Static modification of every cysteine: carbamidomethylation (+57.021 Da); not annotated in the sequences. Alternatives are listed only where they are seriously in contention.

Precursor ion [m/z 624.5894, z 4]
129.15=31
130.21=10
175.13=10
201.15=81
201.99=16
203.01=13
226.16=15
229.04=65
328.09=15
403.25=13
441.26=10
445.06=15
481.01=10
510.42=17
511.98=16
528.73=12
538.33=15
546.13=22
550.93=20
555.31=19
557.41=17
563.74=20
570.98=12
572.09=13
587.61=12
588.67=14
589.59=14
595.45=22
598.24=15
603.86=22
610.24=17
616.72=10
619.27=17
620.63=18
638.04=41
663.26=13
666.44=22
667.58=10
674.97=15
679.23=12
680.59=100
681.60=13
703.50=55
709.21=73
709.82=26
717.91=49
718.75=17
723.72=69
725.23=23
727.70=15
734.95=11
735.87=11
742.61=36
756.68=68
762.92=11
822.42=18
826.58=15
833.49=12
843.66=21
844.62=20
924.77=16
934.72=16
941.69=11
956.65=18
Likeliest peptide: LSGVAGVTAPRLDLERSATGSGGAPR
Assignment confidence: 40%
Precursor neutral mass: 2494.328 Da
Marked peaks: 175.13 y1 | 201.15 b2 | 619.27 b13^2+ | 638.04 y19^3+ | 680.59 b21^3+ | 956.65 y19^2+

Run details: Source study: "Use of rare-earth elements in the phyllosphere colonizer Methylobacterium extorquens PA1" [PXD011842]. In terms of species, the sample is from Methylorubrum extorquens PA1. Sample conditions: strain: PA1; material: bacterial cells. Digest: trypsin. Data were collected with HCD fragmentation on Orbitrap Fusion. Fragment tolerance: 0.5 m/z.